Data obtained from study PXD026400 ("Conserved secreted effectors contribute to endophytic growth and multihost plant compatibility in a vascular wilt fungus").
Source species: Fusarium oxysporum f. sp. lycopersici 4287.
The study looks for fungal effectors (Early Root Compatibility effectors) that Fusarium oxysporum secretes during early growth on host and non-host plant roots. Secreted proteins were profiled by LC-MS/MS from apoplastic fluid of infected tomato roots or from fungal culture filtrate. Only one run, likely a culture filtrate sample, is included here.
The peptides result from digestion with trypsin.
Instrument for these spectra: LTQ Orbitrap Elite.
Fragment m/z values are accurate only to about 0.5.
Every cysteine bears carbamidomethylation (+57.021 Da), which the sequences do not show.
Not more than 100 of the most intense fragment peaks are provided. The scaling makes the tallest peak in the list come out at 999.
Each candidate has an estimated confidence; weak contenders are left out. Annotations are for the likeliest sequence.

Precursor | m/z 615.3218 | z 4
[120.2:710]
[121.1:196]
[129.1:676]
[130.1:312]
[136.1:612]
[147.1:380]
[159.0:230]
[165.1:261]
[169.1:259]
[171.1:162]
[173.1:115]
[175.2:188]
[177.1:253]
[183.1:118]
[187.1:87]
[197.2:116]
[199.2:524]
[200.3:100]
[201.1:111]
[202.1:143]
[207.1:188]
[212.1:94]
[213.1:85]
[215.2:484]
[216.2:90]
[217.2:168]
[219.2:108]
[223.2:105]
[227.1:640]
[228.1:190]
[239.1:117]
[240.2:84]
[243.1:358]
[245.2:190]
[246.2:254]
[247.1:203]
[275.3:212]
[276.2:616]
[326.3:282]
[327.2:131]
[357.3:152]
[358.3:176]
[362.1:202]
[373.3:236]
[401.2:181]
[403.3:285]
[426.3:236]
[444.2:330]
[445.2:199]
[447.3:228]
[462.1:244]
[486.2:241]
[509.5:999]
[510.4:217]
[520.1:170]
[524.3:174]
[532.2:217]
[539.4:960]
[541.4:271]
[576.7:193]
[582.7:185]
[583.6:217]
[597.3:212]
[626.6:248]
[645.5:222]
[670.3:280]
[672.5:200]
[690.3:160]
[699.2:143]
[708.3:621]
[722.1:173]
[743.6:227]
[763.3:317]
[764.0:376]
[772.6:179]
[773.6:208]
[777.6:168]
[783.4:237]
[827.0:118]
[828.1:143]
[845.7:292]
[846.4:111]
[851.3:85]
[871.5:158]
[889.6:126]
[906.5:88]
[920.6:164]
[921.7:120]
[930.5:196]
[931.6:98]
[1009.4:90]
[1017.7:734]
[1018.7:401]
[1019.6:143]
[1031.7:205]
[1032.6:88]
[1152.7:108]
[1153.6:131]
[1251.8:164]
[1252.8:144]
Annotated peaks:
120.2	immonium F
129.1	y1-18
136.1	immonium Y
147.1	y1
215.2	a2
243.1	b2
275.3	y2
403.3	y4
426.3	b4-18
444.2	b4
509.5	y9^2
524.3	b5-17
532.2	y5
541.4	b5
626.6	y11^2
645.5	y6
670.3	b6
708.3	y12^2
773.6	y7
845.7	y14^2
920.6	y8
921.7	y8 iso1
1017.7	y9
1018.7	y9 iso1
1251.8	y11
1252.8	y11 iso1
Hits:
1. LESNPEVFQYSFPFKIEGAKK [confident]
Mods: none; Molecular formula: C116H172N26O33; Calculated monoisotopic mass: 2457.2580 Da; Bonds covered: 15 of 20; Residues whose order the peaks leave open: L1-E2, S3-N4, F8-Q9, S11-F12, G18-A19